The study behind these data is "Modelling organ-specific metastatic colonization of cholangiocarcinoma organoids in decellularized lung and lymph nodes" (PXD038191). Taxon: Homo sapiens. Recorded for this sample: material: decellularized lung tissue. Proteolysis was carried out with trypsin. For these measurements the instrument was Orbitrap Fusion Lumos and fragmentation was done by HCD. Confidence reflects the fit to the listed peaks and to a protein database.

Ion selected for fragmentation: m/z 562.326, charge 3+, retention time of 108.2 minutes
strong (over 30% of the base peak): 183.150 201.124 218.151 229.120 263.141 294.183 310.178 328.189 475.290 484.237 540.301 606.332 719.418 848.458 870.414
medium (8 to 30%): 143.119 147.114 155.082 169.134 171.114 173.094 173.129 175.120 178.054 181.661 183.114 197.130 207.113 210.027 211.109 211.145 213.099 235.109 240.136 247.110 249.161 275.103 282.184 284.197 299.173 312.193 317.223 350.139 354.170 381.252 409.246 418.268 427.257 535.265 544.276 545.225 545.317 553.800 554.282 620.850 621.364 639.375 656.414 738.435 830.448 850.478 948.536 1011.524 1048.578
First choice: EVVVPLTVELMGTVAK (prob. 99%)
Intensity explained: 55%; Order taken from the database: E1-V2, P5-L6, T7-V8
Annotation: y8+ 848.458, y6+ 606.332, y5+ 475.290, y7+ 719.418, a2+ 201.124, int PLT-H2O 294.183, b3+ 328.189, b2+ 229.120, int PL-CO 183.150, y2+ 218.151, b3-H2O+ 310.178, int VP 197.130, y10+ 1048.578, int PLT 312.193, int PL 211.145, b4-H2O+ 409.246, b4+ 427.257, int VA-CO 143.119, int VA 171.114, y3+ 317.223, y8-H2O+ 830.448, y1+ 147.114, y4+ 418.268, b2-H2O+ 211.109, int VP-CO 169.134, y12-H2O++ 620.850